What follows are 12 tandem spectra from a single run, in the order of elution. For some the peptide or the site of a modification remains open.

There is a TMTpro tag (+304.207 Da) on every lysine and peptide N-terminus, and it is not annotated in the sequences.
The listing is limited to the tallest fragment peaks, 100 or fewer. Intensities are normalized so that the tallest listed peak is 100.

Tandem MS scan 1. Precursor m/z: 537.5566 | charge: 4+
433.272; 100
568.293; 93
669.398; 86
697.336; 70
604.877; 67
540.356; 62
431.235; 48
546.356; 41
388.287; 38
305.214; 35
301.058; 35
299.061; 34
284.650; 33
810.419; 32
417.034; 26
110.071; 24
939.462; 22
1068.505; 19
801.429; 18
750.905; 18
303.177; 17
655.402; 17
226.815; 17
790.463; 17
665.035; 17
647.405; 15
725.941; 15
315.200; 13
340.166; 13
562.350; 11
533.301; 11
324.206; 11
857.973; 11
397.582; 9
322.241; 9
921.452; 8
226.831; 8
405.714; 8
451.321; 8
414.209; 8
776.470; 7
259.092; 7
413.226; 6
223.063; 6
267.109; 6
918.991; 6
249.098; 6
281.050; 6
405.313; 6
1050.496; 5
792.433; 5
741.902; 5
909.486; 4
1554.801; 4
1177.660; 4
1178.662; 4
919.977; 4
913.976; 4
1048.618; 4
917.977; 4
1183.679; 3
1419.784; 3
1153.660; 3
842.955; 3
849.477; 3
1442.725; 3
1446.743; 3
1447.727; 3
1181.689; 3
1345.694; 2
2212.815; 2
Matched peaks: y2+ +QR (303.177) | y3+ +Q (431.235) | y4+ +H (568.293) | y4++ (284.650) | y5+ +E (697.336) | y6+ +I (810.419) | y6++ (405.714) | y7+ +E (939.462) | y8+ +E (1068.505) | y9++ +K (750.905) | y10++ +T (801.429) | y11++ +L (857.973) | b1+ +Q (433.272) | b2+ +L (546.356) | b3+ +T (647.405) | b4++ +K (540.356) | b5++ +E (604.877) | b6++ +E (669.398) | b7++ +I (725.941) | b8++ +E (790.463) | y3-H2O+ (413.226) | y3-NH3+ (414.209) | y5-H2O++ (340.166) | y7-H2O+ (921.452) | y8-H2O+ (1050.496) | y9-H2O++ (741.902) | y10-H2O++ (792.433) | parent-NH3++++ (533.301) | int EH-H2O (249.098) | int EE (259.092) | int EH (267.109) | int KE (562.350) | immonium H (110.071) | tag ion (305.214)
Candidates, best first:
#1 QLTKEEIEHQQR | 99%

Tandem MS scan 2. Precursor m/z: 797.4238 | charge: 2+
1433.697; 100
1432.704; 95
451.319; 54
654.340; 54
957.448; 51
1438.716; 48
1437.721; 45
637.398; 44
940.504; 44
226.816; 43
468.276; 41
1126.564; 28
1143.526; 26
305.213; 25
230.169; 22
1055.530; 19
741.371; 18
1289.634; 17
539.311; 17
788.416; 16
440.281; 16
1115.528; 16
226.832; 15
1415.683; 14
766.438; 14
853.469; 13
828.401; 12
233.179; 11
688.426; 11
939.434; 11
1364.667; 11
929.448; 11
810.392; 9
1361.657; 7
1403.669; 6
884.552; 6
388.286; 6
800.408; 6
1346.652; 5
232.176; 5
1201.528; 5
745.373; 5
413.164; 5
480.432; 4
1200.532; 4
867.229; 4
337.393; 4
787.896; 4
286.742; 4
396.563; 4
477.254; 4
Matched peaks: y1+ +K (451.319) | y2+ +W (637.398) | y3+ +E (766.438) | y4+ +S (853.469) | y5+ +S (940.504) | y6+ +D (1055.530) | y7+ +A (1126.564) | b1+ +Y (468.276) | b2+ +A (539.311) | b3+ +D (654.340) | b4+ +S (741.371) | b5+ +S (828.401) | b6+ +E (957.448) | b7+ +W (1143.526) | b5-H2O+ (810.392) | b6-H2O+ (939.434) | a1+ (440.281) | a5+ (800.408) | a6+ (929.448) | a7+ (1115.528) | parent-H2O++ (788.416) | tag ion (305.213)
Candidates, best first:
#1 YADSSEWK | 99%

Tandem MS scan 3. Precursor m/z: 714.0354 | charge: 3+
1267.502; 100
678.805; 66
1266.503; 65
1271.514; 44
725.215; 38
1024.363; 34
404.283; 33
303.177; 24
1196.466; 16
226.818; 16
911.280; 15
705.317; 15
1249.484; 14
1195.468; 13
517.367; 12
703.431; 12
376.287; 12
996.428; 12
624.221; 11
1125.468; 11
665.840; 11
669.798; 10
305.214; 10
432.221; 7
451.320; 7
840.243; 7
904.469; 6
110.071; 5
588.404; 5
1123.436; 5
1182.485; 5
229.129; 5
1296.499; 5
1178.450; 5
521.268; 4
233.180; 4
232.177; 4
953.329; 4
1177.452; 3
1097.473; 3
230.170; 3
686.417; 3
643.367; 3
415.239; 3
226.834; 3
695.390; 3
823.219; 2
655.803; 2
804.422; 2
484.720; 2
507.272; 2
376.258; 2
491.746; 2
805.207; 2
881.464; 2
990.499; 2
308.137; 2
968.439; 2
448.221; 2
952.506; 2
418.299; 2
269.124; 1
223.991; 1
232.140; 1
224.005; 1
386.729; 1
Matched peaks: y1+ +K (451.320) | y3+ +DE (695.390) | y4+ +W (881.464) | y5+ +A (952.506) | b6+ (904.469) | b7++ +H (521.268) | immonium H (110.071) | tag ion (305.214)
Candidates, best first:
#1 AQSPSEHFAWDEK | 90%

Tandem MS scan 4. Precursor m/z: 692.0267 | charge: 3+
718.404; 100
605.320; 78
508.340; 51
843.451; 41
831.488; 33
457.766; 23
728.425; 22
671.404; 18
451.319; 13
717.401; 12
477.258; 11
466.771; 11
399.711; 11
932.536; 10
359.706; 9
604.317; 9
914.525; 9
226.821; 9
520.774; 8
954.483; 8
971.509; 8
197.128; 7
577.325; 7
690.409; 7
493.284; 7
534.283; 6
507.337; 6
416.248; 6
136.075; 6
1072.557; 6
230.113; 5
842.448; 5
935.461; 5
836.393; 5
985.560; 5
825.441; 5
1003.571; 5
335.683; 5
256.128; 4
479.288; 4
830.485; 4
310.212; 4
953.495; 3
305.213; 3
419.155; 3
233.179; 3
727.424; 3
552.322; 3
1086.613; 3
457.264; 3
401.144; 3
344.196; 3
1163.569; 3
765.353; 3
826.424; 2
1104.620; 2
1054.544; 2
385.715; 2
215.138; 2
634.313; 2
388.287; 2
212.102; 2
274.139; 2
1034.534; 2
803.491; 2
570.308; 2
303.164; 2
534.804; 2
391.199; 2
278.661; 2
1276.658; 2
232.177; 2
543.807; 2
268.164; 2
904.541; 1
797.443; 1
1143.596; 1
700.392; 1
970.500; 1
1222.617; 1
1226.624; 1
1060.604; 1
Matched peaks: y6+ (634.313) | y7+ +M (765.353) | y8+ +A (836.393) | y9+ +V (935.461) | y10+ +V (1034.534) | y11+ +E (1163.569) | y12+ +L (1276.658) | b2++ +HN (278.661) | b3++ +N (335.683) | b4++ +Q (399.711) | b6++ +LE (520.774) | b7++ +V (570.308) | b4-NH3++ (391.199) | tag ion (305.213)
Candidates, best first:
#1 HNNQLEVVAMSGDLSR | 90%
Probably co-isolated: GDGAILTATQNGYGK/3 at m/z 692.05, with y1+ (451.319) | y2+ (508.340) | b3+ (534.283) | b4+ (605.320) | y3+ (671.404) | b5+ (718.404) | y4+ (728.425) | b6+ (831.488) | b7+ (932.536) | b8+ (1003.571) | b9+ (1104.620)

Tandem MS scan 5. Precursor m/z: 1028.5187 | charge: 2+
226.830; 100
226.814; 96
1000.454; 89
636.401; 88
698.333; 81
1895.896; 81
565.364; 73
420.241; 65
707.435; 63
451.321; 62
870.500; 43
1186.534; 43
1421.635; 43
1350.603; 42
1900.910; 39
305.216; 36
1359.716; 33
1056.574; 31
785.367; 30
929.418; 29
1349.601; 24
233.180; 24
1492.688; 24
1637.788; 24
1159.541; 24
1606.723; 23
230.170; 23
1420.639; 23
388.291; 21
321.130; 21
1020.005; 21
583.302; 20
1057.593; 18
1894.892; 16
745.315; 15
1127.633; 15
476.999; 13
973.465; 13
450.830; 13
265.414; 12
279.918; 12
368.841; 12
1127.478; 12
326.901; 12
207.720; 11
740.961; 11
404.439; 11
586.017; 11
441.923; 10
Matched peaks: y1+ +K (451.321) | y2+ +N (565.364) | y3+ +A (636.401) | y4+ +A (707.435) | y5+ +Y (870.500) | y6+ +W (1056.574) | y7+ +A (1127.633) | b1+ +D (420.241) | b2+ +Y (583.302) | b3+ +D (698.333) | b4+ +S (785.367) | b6+ +SG (929.418) | b7+ +A (1000.454) | b8+ +W (1186.534) | b9+ +Y (1349.601) | b10+ +A (1420.639) | parent-NH3++ (1020.005) | tag ion (305.216)
Candidates, best first:
#1 DYDSSGAWYAANK | 99%

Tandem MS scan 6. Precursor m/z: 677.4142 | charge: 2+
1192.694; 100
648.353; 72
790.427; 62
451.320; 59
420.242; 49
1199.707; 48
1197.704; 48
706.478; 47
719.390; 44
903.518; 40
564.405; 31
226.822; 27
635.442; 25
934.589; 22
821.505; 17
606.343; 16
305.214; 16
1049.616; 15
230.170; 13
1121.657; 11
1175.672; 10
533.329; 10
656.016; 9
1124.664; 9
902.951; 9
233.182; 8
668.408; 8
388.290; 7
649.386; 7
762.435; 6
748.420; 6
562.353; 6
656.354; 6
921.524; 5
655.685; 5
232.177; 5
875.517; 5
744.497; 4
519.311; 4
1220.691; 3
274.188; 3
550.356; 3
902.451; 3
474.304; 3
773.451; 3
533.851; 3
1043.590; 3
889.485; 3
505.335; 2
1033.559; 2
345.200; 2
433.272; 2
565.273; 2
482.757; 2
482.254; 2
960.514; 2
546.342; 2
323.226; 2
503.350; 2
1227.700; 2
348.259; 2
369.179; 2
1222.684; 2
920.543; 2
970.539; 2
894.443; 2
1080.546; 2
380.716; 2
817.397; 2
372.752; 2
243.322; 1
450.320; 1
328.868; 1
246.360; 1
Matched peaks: y1+ +K (451.320) | y2+ +L (564.405) | y3+ +A (635.442) | y4+ +A (706.478) | y5+ +D (821.505) | y6+ +L (934.589) | b1+ +D (420.242) | b2+ +L (533.329) | b3+ +D (648.353) | b4+ +A (719.390) | b5+ +A (790.427) | b6+ +L (903.518) | a2+ (505.335) | a5+ (762.435) | a6+ (875.517) | parent-H2O++ (668.408) | tag ion (305.214)
Candidates, best first:
#1 DLDAALK | 65%
#2 DLDAAIK | 30%
I/L variants: identical fragment masses.

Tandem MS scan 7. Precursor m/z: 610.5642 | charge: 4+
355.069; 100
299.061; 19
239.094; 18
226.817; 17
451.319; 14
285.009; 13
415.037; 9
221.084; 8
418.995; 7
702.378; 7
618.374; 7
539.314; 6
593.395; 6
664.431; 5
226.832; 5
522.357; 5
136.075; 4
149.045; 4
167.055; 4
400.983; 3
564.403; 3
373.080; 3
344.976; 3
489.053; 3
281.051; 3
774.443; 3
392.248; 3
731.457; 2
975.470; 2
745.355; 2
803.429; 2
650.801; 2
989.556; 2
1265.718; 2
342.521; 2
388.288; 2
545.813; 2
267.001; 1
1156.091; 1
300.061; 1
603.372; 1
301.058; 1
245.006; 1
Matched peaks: y1+ +K (451.319) | y2+ +A (522.357) | y3+ +A (593.395) | y4+ +A (664.431) | b1+ +S (392.248) | b2+ +F (539.314) | b3+ +Y (702.378) | b4+ +T (803.429) | b6+ +GD (975.470) | immonium Y (136.075)
Candidates, best first:
#1 SFYTGDLDDPNM(ox)VAAAK | 99%

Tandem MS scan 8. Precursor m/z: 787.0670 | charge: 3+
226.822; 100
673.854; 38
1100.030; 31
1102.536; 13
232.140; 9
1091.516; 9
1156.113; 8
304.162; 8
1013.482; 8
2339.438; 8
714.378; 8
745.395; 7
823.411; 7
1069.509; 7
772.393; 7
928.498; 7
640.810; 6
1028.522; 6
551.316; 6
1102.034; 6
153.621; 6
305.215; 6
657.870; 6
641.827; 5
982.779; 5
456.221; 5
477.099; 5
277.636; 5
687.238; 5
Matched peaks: y2+ +ER (304.162) | y6+ (714.378) | y8+ +LT (928.498) | y11++ +FRD (673.854) | b7+ (1013.482) | b12++ (823.411) | b16++ (1028.522) | tag ion (305.215)
Candidates, best first:
#1 ASSFNSDFRDLTPIAEER | 60%
#2 another sequence or form | 40%

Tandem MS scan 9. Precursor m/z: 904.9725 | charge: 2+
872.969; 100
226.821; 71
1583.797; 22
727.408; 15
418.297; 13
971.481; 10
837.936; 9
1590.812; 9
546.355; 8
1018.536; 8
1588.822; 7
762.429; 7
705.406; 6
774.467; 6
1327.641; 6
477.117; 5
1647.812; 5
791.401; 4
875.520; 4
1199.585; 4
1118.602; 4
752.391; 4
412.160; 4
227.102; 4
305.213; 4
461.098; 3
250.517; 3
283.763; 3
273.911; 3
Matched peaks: y7+ (791.401) | b1+ +L (418.297) | b2+ +Q (546.355) | b4+ +ID (774.467) | b6+ +ED (1018.536) | y7-CH4SO+ (727.408) | y9-CH4SO+ (971.481) | y11-CH4SO+ (1199.585) | y12-CH4SO+ (1327.641) | parent-CH4SO++ (872.969) | tag ion (305.213)
Candidates, best first:
#1 LQIDEDLM(ox)GELGR | 90%

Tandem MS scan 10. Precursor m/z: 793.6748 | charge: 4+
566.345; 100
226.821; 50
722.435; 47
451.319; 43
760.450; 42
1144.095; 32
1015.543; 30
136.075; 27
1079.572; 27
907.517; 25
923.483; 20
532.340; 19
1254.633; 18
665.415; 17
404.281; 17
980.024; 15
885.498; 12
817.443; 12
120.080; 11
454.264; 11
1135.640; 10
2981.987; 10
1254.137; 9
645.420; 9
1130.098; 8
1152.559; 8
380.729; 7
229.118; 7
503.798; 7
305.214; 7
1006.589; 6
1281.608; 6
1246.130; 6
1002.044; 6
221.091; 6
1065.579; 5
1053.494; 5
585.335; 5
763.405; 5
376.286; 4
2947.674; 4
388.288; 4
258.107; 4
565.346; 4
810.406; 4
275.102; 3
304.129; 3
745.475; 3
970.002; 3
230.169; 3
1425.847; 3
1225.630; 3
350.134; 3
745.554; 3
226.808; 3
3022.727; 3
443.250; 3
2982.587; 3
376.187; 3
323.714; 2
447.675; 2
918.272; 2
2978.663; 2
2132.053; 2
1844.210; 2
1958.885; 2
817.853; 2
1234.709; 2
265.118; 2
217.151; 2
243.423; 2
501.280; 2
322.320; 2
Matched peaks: y1+ +K (451.319) | y2+ +D (566.345) | y3+ +V (665.415) | y4+ +G (722.435) | y5+ +Y (885.498) | y5++ (443.250) | b1+ +V (404.281) | b2+ +Q (532.340) | b3+ +L (645.420) | b4+ +D (760.450) | b5+ +F (907.517) | b6+ +V (1006.589) | b7+ +E (1135.640) | b8+ +V (1234.709) | b11++ +NER (817.443) | b13++ +PD (923.483) | b14++ +L (980.024) | b15++ +A (1015.543) | b16++ +Q (1079.572) | b17++ +E (1144.095) | b18++ +Y (1225.630) | b19++ +G (1254.137) | a1+ (376.286) | int YG (221.091) | int LD (229.118) | int QE (258.107) | int EYG (350.134) | int LDF (376.187) | immonium F (120.080) | immonium Y (136.075) | tag ion (305.214) | b19++ M+1 (1254.633)
Candidates, best first:
#1 VQLDFVEVNERPDLAQEYGVDK | 99%

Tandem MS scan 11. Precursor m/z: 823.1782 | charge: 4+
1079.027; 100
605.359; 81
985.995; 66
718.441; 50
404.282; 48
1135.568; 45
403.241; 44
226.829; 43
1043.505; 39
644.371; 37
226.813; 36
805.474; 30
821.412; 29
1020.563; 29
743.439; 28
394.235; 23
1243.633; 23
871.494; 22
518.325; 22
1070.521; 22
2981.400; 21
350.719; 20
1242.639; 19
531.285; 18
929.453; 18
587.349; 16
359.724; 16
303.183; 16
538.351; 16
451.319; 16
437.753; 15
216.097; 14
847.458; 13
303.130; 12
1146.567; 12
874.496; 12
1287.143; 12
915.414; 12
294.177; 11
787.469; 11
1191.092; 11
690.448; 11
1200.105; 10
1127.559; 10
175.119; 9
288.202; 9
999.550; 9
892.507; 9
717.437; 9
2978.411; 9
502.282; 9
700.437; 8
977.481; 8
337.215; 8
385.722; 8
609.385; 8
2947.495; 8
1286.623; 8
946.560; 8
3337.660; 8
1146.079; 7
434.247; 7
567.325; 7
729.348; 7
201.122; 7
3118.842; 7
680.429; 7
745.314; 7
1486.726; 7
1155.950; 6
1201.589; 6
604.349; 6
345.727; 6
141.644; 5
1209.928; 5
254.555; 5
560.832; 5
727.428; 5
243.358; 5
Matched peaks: y1+ +R (175.119) | y2+ +L (288.202) | y4+ +NE (531.285) | y5+ +L (644.371) | y6+ +V (743.439) | y7+ +Q (871.494) | y8+ +Q (999.550) | y10+ +NE (1242.639) | y13++ +RQD (821.412) | y15++ +TD (929.453) | y16++ +L (985.995) | y17++ +D (1043.505) | y18++ +A (1079.027) | y19++ +I (1135.568) | y22++ +SSQ (1286.623) | b1+ +V (404.282) | b2+ +N (518.325) | b3+ +S (605.359) | b4+ +L (718.441) | b5+ +S (805.474) | b6+ +S (892.507) | b7+ +Q (1020.563) | b18++ (1146.079) | y16-NH3++ (977.481) | y18-NH3++ (1070.521) | y20-NH3++ (1191.092) | b3-H2O+ (587.349) | b4-H2O+ (700.437) | b5-H2O+ (787.469) | b6-H2O+ (874.496) | b19-NH3++ (1201.589) | a4+ (690.448) | int SL (201.122) | int SQ (216.097) | int SSQ (303.130) | y10+ M+1 (1243.633)
Candidates, best first:
#1 VNSLSSQIADLTDRQDNEQQVLNELR | 99%

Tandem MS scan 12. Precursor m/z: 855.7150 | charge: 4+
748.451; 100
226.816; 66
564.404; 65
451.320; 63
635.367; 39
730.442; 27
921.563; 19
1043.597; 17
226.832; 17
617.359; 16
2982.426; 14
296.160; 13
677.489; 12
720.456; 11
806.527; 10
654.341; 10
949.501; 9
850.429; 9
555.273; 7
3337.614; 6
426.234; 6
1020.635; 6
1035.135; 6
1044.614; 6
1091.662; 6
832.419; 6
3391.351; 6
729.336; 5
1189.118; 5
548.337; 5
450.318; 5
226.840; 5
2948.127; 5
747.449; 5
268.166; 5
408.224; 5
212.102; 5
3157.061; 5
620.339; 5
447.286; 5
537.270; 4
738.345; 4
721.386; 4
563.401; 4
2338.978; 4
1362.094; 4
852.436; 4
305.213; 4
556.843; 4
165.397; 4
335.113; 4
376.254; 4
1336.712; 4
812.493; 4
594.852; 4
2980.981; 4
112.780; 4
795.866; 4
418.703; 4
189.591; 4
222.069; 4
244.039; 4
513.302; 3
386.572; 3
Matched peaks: y1+ +K (451.320) | y2+ +L (564.404) | y3+ +I (677.489) | y4+ +E (806.527) | y5+ +D (921.563) | y6+ +V (1020.635) | y7+ +A (1091.662) | y22++ (1189.118) | y25++ +PPT (1336.712) | b1+ +A (376.254) | b2+ +A (447.286) | b3+ +T (548.337) | b4+ +S (635.367) | b5+ +L (748.451) | b8+ +PPT (1043.597) | b4-H2O+ (617.359) | b5-H2O+ (730.442) | a5+ (720.456) | int PGG (212.102) | int PPT (296.160) | int PGGLT (426.234) | int PGGLTE (555.273) | tag ion (305.213)
Candidates, best first:
#1 AATSLPPTPGGLTEVGGDGTSSAAVDEILK | 90%

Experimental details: The biological material was derived from Bdellovibrio bacteriovorus HD100. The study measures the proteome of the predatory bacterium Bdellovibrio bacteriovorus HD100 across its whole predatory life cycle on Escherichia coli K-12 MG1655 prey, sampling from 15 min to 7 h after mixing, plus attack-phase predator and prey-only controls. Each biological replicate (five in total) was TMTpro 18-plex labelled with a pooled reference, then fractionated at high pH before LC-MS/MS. Experimental condition: strain: HD100 and K-12 MG1655; material: cell pellet; genotype: wild type; medium: Ca/HEPES buffer. Enzymatic digestion was performed using trypsin. Instrument = Orbitrap Fusion Lumos.